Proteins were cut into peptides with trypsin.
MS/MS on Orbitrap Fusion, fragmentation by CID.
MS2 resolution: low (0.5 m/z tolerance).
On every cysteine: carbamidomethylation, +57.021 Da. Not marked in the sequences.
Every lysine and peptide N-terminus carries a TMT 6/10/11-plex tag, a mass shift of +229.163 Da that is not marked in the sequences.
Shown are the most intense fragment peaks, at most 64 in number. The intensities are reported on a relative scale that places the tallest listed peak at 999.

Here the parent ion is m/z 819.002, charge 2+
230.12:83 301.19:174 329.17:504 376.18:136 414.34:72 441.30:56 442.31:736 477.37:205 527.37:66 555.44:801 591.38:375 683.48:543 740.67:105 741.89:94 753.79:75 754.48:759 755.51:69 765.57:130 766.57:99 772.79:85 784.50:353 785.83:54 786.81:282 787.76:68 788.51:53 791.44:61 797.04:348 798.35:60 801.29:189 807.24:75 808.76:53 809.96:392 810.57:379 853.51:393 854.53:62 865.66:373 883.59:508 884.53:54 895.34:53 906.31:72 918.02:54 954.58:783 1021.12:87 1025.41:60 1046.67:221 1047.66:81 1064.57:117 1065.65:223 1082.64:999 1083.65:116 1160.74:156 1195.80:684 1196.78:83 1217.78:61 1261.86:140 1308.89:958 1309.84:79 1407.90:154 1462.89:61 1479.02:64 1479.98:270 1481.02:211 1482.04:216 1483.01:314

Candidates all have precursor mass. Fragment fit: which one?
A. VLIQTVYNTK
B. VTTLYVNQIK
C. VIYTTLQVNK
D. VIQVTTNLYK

Candidate A: VLIQTVYNTK.

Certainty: almost certain
Interpreted peaks: 301.19 a1, 329.17 b1, 376.18 y1, 414.34 a2, 442.31 b2, 477.37 y2, 527.37 a3, 555.44 b3, 591.38 y3, 683.48 b4, 754.48 y4, 755.51 y4 iso1, 784.50 b5, 809.96 parent-H2O++, 853.51 y5, 854.53 y5 iso1, 865.66 b6-H2O, 883.59 b6, 884.53 b6 iso1, 954.58 y6, 1046.67 b7, 1047.66 b7 iso1, 1064.57 y7-H2O, 1065.65 y7-NH3, 1082.64 y7, 1083.65 y7 iso1, 1160.74 b8, 1195.80 y8, 1196.78 y8 iso1, 1261.86 b9, 1308.89 y9, 1309.84 y9 iso1